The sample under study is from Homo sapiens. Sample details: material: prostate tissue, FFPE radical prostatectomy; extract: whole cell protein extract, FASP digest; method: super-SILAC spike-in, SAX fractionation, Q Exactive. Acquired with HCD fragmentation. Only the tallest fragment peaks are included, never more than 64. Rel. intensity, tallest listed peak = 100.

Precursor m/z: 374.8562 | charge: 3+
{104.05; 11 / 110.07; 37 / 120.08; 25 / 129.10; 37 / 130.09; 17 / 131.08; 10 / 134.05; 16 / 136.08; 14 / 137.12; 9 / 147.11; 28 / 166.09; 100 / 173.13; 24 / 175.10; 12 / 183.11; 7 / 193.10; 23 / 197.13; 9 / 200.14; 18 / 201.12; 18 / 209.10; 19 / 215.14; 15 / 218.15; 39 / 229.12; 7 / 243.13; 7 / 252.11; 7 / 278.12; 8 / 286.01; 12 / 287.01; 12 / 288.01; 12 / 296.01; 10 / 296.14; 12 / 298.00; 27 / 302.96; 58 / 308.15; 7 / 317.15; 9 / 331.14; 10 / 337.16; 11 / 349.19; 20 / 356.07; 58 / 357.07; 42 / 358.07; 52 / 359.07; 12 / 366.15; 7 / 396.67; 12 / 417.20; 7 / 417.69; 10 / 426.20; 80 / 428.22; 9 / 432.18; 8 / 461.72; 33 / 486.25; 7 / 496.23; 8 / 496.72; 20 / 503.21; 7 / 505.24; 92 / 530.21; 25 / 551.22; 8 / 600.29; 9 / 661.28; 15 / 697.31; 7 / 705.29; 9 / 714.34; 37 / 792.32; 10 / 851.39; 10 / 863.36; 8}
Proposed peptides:
  LSAHNNHMAK, probability 0.99
Modified residues: none; Molecular formula: C46H75N17O14S; Calculated mass: 1121.5400 Da; Precursor error: +6.0 ppm; Cleavages seen: 9 of 9; Protein: Creatine kinase B-type (CKB, P12277); Measured neutral mass: 1121.547 Da; Order not shown by the fragments: none
Peak labels:
Imm-M	104.05
Imm-H	110.07
y1-H2O	129.10
y1-NH3	130.09
y1	147.11
a2	173.13
y3++	175.10
b2-H2O	183.11
y2-H2O	200.14
b2	201.12
y2	218.15
SAH-H2O internal	278.12
SAH internal	296.14
y8+++	308.15
y9+++	337.16
y3	349.19
HNN internal	366.15
y7-NH3++	417.69
y7++	426.20
y8++	461.72
y4	486.25
y9-H2O++	496.23
y9-NH3++	496.72
HNNH internal	503.21
y9++	505.24
y5	600.29
y6-NH3	697.31
y6	714.34
y7	851.39